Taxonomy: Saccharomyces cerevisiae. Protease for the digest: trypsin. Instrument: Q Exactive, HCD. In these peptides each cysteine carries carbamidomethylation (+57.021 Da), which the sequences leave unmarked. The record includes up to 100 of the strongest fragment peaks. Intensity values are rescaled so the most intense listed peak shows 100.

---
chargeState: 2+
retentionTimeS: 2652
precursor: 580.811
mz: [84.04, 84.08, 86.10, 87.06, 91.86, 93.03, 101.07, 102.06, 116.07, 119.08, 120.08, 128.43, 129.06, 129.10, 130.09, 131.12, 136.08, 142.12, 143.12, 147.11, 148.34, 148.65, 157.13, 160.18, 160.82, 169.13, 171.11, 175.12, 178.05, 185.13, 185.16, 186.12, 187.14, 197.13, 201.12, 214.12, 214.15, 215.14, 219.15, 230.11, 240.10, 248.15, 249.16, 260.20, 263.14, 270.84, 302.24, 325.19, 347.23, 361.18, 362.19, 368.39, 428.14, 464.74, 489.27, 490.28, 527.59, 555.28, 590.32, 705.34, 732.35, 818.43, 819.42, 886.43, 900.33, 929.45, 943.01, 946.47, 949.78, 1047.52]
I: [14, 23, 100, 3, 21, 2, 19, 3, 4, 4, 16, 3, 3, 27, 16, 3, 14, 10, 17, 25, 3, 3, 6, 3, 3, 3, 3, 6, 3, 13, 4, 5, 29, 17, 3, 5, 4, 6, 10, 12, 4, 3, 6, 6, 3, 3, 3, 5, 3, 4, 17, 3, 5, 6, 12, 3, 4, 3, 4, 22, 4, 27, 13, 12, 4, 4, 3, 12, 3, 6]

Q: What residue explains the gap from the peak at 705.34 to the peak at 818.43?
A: The spacing of 113.09 matches leucine or isoleucine (L/I), whose residue mass is 113.08.

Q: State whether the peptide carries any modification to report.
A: No, none.

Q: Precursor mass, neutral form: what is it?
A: Subtract 1.00728 from the m/z and multiply the result by 2: 1159.607 Da.

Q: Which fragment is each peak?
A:
147.11 y_1
260.20 y_2
347.23 y_3
590.32 y_5
705.34 y_6
818.43 y_7
1047.52 y_9
215.14 b_2
129.10 y_1-H2O
130.09 y_1-NH3
929.45 y_8-NH3
464.74 y_8-H2O 2+
197.13 b_2-H2O
325.19 b_3-H2O
187.14 a_2
230.11 TQ internal
84.04 immonium E-H2O
84.08 immonium K-NH3
86.10 immonium L/I
87.06 immonium N
101.07 immonium Q
102.06 immonium E

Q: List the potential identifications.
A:
  ITQIDENSIK, probability 0.99

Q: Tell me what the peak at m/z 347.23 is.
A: m/z 347.23, ion y_3, the last 3 residues (SIK), charge 1+.

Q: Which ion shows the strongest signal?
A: mz=86.10; ion=immonium L/I; description=the immonium ion of leucine or isoleucine